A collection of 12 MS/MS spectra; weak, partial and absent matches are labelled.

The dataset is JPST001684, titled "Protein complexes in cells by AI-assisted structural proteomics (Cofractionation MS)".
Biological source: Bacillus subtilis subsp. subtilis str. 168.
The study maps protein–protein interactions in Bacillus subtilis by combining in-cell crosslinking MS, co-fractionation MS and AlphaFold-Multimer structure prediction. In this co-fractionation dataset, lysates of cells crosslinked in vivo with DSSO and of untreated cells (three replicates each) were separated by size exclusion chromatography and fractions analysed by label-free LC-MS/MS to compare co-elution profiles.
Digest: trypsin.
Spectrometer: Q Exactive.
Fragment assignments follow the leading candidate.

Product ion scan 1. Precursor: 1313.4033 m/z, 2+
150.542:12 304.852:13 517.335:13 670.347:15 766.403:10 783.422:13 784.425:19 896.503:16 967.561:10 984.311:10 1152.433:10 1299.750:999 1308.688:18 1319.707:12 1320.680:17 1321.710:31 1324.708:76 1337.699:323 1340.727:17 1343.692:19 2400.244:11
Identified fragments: nothing assigned
Peptide call: none found

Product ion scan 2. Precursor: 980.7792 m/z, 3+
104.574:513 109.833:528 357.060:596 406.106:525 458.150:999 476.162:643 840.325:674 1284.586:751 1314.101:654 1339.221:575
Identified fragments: nothing assigned
Peptide call: unassigned

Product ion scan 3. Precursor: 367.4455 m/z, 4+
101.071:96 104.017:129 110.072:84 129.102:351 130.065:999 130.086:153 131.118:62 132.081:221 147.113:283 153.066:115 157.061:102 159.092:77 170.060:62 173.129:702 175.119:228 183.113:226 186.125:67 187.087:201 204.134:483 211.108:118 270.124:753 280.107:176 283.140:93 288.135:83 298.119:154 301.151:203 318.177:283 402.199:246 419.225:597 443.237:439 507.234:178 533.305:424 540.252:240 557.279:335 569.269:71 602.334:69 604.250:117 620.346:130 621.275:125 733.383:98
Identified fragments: nothing assigned
Peptide call: unassigned

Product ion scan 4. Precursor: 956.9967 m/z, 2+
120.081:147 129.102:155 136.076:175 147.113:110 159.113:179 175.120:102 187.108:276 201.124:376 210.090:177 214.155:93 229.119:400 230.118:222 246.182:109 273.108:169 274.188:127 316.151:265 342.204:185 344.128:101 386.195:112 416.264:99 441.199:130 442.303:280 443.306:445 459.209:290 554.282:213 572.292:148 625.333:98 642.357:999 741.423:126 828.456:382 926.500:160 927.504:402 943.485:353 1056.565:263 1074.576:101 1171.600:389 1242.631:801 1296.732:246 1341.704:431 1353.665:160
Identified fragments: nothing assigned
Peptide call: none found

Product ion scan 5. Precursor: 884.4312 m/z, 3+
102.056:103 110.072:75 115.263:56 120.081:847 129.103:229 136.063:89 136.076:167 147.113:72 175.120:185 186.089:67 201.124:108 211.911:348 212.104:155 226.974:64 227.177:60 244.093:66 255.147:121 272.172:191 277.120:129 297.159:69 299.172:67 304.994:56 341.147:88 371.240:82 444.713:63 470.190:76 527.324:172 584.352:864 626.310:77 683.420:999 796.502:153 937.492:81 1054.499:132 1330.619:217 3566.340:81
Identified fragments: nothing assigned
Peptide call: unknown

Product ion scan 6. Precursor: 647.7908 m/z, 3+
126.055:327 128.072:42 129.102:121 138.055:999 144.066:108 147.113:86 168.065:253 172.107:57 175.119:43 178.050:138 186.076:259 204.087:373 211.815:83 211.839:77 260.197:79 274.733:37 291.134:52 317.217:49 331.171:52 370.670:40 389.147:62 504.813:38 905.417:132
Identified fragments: nothing assigned
Peptide call: no reliable match

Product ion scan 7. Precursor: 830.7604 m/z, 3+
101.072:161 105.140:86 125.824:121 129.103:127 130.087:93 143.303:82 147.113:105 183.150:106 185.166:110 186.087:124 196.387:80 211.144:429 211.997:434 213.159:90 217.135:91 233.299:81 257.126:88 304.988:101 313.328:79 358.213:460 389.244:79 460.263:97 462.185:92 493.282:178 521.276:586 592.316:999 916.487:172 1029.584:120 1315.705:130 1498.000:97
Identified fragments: nothing assigned
Peptide call: no peptide assigned

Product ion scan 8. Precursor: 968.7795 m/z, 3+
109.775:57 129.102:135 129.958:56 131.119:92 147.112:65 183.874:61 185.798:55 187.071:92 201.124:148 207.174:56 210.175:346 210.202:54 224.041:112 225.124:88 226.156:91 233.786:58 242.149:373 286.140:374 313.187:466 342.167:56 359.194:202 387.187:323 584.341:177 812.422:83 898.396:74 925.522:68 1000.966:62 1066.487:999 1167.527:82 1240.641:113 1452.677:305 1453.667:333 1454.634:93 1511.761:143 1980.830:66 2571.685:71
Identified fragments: nothing assigned
Peptide call: unidentified

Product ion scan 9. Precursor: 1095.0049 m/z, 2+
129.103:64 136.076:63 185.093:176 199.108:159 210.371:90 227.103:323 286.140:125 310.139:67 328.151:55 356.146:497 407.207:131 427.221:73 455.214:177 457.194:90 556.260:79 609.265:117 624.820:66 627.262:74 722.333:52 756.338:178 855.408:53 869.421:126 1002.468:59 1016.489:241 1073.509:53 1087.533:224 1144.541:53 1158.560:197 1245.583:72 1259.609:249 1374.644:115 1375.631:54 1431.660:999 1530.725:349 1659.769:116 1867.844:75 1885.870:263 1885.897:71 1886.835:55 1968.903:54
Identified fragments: nothing assigned
Peptide call: no confident match

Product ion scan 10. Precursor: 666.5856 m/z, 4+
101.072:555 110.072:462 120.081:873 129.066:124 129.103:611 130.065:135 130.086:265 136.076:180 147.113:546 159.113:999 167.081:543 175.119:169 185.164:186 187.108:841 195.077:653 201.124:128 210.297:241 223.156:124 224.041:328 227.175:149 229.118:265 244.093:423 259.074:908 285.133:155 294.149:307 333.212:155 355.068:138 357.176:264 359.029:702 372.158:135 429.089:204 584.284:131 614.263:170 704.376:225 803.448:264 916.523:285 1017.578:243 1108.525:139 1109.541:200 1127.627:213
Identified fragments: y1 147.11, y2 294.15, y9 1108.53, y1-18 129.10, y1-17 130.09, b2-17 259.07, b3-17 372.16, b5-18 614.26, a1 101.07, int LDQ 357.18, imm(H) 110.07, imm(F) 120.08
Peptide call: QM(ox)LDQVLDAFHIKPDFDLNIM(ox)K
Assignment confidence: 60%

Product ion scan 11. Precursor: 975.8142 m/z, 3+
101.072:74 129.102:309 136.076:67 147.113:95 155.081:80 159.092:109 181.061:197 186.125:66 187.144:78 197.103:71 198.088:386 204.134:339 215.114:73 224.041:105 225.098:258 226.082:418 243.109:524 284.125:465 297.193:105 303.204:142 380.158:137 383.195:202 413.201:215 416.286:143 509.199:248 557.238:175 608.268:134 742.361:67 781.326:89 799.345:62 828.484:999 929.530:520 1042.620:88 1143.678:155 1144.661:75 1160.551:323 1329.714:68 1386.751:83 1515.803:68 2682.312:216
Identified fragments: y1 147.11, y2 204.13, y3 303.20, y4 416.29, y8 828.48, y9 929.53, y10 1042.62, y11 1143.68, y13 1329.71, y14 1386.75, y15 1515.80, b2 243.11, b7 799.35, y1-18 129.10, y2-18 186.13, b2-18 225.10, b2-17 226.08, b4-17 380.16, b5-17 509.20, b6-17 608.27, b7-18 781.33, a1 101.07, a2 215.11, int PG 155.08, int PGE 284.13, int PAK 297.19, int PGEV 383.20, int PSLD 413.20, int PGEVC[+71.0371] 557.24, imm(W) 159.09
Peptide call: QNPGEVC[+71.0371]PAKWEEGGETLTPSLDLVGK
Assignment confidence: 90%
Source protein: Alkyl hydroperoxide reductase C (ahpC, P80239)

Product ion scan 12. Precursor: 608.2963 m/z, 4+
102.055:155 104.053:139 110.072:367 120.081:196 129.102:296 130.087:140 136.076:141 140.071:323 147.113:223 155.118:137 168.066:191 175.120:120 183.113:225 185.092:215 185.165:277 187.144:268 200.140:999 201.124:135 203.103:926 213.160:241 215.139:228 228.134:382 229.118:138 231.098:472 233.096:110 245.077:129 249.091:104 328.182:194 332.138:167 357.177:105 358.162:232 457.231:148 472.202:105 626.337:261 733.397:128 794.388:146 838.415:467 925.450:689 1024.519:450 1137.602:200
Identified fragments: y1 147.11, y7 794.39, b2 231.10, y1-18 129.10, y1-17 130.09, a2 203.10, imm(E) 102.06, imm(M) 104.05, imm(H) 110.07
Peptide call: TEMTLLM(ox)VHAQDHLMNAMTVK
Assignment confidence: 35%
Could also be: TEM(ox)TLLMVHAQDHLMNAMTVK (confidence 20%)